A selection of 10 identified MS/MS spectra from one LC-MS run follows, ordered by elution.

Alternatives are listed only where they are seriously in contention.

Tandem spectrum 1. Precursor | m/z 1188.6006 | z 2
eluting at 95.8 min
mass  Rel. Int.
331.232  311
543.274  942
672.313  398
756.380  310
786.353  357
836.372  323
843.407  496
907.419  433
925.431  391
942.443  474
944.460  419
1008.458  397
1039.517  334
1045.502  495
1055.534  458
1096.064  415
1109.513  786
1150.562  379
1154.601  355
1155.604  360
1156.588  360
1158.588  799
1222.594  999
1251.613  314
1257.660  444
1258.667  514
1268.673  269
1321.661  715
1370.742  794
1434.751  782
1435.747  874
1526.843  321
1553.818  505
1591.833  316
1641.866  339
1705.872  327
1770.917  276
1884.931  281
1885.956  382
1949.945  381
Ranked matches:
#1 ADIKDENGVLVLTTANM[Oxidation]EDALK, 99%
Ions assigned: y3 331.232, y7 836.372, y8 907.419, y9 1008.458, y10 1109.513, y11 1222.594, y12 1321.661, y13 1434.751, b5 543.274, b6 672.313, b7 786.353, b9 942.443, b10 1055.534, b11 1154.601, y9-CH4SO 944.460, y11-CH4SO 1158.588, y12-CH4SO 1257.660, y13-CH4SO 1370.742, y15-CH4SO 1526.843, b9-NH3 925.431, b11 isotope 1155.604, y12-CH4SO isotope 1258.667, y13 isotope 1435.747

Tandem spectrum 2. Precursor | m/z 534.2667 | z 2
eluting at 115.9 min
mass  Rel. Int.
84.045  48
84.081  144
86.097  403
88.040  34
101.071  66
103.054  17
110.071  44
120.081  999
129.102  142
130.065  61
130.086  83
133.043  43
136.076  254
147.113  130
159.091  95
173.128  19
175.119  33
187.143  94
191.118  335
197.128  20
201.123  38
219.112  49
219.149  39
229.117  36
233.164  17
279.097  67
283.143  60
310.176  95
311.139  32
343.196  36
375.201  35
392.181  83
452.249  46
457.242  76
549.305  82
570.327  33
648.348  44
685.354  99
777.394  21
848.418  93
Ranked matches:
#1 AFYDIFYK via the M+1 peak, 99%
Ions assigned: y1 147.113, y2 310.176, y3 457.242, y4 570.327, y5 685.354, y6 848.418, b2 219.112, y1-H2O 129.102, y1-NH3 130.086, a2 191.118, DI-CO internal 201.123, DI internal 229.117, YD internal 279.097, FY-CO internal 283.143, FY internal 311.139, YDI internal 392.181, imm(K-NH3) 84.081, imm(L/I) 86.097, imm(D) 88.040, imm(F) 120.081, imm(Y) 136.076

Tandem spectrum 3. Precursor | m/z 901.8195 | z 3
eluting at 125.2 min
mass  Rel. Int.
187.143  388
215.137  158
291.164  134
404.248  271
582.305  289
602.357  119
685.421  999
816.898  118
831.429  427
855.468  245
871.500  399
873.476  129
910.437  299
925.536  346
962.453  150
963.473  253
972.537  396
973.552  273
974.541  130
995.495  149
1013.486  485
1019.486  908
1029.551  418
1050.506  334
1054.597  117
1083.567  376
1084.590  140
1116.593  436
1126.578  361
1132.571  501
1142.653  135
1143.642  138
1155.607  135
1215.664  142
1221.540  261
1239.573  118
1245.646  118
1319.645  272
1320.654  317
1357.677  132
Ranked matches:
#1 KLQEESFTSPTAIQAVTWPLALSGK via the M+1 peak, 85%
Ions assigned: y3 291.164, y4 404.248, y7 685.421, y8 871.500, y9 972.537, y11 1142.653, b8 963.473, b9 1050.506, b12 1319.645, y10-NH3 1054.597, y20-NH3++ 1029.551, b12 isotope 1320.654

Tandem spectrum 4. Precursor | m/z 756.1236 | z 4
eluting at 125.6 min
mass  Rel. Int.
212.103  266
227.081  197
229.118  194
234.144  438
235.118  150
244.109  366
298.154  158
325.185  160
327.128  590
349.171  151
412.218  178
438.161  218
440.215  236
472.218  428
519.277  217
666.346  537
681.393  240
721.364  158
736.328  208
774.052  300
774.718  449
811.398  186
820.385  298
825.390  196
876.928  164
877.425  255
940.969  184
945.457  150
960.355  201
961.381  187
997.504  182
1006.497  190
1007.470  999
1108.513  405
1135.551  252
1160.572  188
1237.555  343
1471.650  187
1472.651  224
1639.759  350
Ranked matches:
#1 DIWGVEPNDIKLPAPHETPEDFGLDSK via the M+2 peak, 98%
Ions assigned: y2 234.144, y3 349.171, y5 519.277, y6 666.346, y9 1007.470, y10 1108.513, y11 1237.555, y13 1471.650, y13++ 736.328, y15 1639.759, y15++ 820.385, y16++ 876.928, y17++ 940.969, y18++ 997.504, y21++ 1160.572, y21+++ 774.052, b2 229.118, b4 472.218, PN internal 212.103, PH internal 235.118, WG internal 244.109, PND internal 327.128, VEPN internal 440.215, PNDIKL internal 681.393, y16++ isotope 877.425, y13 isotope 1472.651

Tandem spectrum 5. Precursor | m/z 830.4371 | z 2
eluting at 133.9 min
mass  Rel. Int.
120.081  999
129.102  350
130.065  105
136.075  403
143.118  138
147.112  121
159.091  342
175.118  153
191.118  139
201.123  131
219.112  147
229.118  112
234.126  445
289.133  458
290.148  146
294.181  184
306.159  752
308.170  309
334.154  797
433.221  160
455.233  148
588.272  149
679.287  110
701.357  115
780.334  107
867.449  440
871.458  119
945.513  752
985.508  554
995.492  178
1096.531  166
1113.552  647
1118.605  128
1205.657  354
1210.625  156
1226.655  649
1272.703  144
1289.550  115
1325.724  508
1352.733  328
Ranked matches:
#1 WFVLQNGLLSYYR via the M+1 peak, 99%
Ions assigned: y1 175.118, y4 588.272, y5 701.357, y7 871.458, y8 985.508, y9 1113.552, y10 1226.655, y11 1325.724, b2 334.154, b3 433.221, y9-NH3 1096.531, a2 306.159, LS internal 201.123, imm(F) 120.081, imm(Y) 136.075, imm(W) 159.091

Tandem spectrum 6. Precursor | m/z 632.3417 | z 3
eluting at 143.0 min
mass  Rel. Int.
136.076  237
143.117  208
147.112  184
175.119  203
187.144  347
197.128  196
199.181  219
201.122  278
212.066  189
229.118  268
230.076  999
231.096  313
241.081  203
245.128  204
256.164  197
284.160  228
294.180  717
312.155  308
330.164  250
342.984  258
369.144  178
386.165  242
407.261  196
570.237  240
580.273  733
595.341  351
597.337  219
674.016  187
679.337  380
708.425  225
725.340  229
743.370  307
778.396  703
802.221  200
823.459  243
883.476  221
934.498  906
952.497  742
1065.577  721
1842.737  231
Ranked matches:
#1 EELDTLKLEDISTLFK via the M+1 peak, 99%
Ions assigned: y1 147.112, y2 294.180, y3 407.261, y5 595.341, y6 708.425, y7 823.459, y8 952.497, y9 1065.577, y10++ 597.337, y8-H2O 934.498, b2-H2O 241.081, b5-H2O 570.237, a2 231.096, LDT-H2O internal 312.155, LDT internal 330.164

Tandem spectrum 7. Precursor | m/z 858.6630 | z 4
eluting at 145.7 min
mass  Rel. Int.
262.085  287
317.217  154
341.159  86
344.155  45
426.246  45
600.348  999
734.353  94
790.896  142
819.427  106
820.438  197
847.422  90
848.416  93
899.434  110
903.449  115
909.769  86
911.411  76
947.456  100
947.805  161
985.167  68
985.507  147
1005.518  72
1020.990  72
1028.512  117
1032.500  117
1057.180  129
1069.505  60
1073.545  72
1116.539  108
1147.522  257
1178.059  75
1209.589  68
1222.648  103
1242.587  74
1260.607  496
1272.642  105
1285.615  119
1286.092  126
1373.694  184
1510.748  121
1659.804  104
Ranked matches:
#1 NM[Oxidation]SEILTDRDSIAAQMQHILDESTDPWGIK via the M+1 peak, 85%
Ions assigned: y3 317.217, y5 600.348, y8 903.449, y9 1032.500, y10 1147.522, y11 1260.607, y12 1373.694, y13 1510.748, y21++ 1178.059, y24+++ 909.769, y25+++ 947.456, y26+++ 985.167, y28+++ 1057.180, b2 262.085, y11-H2O 1242.587, PWG internal 341.159, y26+++ isotope 985.507

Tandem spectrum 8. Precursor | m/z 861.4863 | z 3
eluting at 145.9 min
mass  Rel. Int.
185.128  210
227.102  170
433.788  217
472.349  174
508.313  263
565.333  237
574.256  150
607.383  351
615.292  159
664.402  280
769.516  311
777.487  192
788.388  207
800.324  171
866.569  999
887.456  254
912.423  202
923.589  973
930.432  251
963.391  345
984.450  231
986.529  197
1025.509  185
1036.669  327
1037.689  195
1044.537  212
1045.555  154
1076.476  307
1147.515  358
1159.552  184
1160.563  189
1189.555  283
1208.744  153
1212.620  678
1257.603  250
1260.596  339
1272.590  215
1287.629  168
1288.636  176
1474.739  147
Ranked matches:
#1 AIGDQNTFHYILTAIGPPTVLVIK via the M+1 peak, 90%
Ions assigned: y4 472.349, y7 769.516, y8 866.569, y8++ 433.788, y9 923.589, y10 1036.669, b2 185.128, b9 984.450, b10 1147.515, b10++ 574.256, b11 1260.596, b13 1474.739, PPTVL internal 508.313, PPTVLV internal 607.383

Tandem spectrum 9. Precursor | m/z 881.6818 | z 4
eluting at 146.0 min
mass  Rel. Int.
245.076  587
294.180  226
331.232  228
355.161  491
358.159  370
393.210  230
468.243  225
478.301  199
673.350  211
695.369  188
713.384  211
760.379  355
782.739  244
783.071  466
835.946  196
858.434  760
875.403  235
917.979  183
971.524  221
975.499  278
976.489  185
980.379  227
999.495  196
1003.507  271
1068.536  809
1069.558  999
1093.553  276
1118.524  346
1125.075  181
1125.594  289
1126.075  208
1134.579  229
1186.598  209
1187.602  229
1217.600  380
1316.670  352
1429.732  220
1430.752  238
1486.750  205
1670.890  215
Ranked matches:
#1 EEPYSSETGYLEPEQILQLVVDKDSPTAGEAK via the M+1 peak, 90%
Ions assigned: y7 673.350, y8 760.379, y9 875.403, y10 1003.507, y11 1118.524, y12 1217.600, y13 1316.670, y14 1429.732, y16 1670.890, y16++ 835.946, y20++ 1069.558, y20+++ 713.384, b9 980.379, y21-H2O++ 1125.075, y21-NH3++ 1125.594, PEQ internal 355.161, PEQI internal 468.243

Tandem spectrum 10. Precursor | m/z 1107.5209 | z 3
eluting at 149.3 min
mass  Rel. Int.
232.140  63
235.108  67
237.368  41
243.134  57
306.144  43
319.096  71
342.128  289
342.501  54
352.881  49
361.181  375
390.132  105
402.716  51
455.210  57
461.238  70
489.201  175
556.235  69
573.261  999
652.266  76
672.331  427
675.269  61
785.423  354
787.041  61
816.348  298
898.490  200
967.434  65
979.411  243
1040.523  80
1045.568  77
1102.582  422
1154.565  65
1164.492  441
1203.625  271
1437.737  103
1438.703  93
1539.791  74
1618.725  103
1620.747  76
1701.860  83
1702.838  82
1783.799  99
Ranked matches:
#1 AHTDDYLYGQPDEIYTSFTGFLLVPDEGR via the M+1 peak, 99%
Ions assigned: y2 232.140, y3 361.181, y5 573.261, y6 672.331, y7 785.423, y8 898.490, y9 1045.568, y10 1102.582, y11 1203.625, y13 1437.737, y15 1701.860, b7 816.348, b8 979.411, b10 1164.492, b14 1618.725, y5-NH3 556.235, SF internal 235.108, EI internal 243.134, FTG internal 306.144, PDE internal 342.128, PDEI internal 455.210

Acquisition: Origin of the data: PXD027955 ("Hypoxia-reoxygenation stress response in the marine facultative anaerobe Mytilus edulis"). Sample from Mytilus edulis. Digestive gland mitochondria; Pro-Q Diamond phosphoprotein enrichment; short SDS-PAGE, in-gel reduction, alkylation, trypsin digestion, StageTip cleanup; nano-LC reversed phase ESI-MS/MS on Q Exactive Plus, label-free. Conditions of this sample: material: digestive gland mitochondria; extract: phosphoprotein enrichment; treatment: hypoxia-reoxygenation (10 min anoxia, 15 min reoxygenation). Digestion protease: trypsin.